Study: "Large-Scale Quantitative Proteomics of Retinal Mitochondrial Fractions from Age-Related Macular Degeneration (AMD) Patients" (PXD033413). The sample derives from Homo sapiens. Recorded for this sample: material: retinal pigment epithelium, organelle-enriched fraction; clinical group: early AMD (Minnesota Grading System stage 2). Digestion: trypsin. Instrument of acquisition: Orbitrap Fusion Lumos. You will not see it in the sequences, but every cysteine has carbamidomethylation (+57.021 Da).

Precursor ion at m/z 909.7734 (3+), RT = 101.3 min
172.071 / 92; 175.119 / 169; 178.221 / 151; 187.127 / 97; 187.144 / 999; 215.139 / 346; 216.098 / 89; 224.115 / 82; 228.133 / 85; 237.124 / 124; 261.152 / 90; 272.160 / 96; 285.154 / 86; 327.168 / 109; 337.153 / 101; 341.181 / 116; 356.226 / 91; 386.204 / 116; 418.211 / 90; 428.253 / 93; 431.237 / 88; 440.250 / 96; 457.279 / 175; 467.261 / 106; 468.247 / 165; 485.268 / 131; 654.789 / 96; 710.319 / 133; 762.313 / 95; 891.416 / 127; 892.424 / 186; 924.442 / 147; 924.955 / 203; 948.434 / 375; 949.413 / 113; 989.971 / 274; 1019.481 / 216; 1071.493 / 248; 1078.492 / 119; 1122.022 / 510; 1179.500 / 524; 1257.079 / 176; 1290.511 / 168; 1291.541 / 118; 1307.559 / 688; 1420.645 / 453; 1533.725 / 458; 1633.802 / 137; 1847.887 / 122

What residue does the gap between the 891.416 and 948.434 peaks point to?
The gap comes to 57.018. The residue that fits is glycine (G), residue mass 57.021.

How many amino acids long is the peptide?
The peptide is 24 residues long.

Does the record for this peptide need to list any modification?
None.

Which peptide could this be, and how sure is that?
#1 TLGNVTYMSQVLIQCAGSEEKNER, probability 99%

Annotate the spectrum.
int GN = 172.07; y1 = 175.12; a2 = 187.14; b2 = 215.14; int SQ = 216.10; int QV = 228.13; b3 = 272.16; int LGN = 285.15; b4 = 386.20; y3 = 418.21; a5 = 457.28; b5-H2O = 467.26; b5-NH3 = 468.25; b5 = 485.27; y7 = 891.42; y16++ = 924.44; y8 = 948.43; y17++ = 989.97; y9 = 1019.48; y18++ = 1071.49; b10-NH3 = 1078.49; y19++ = 1122.02; y10 = 1179.50; y22++ = 1257.08; y11 = 1307.56; y12 = 1420.65; y13 = 1533.73; y16 = 1847.89

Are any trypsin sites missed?
1, on the C-terminal side of K21.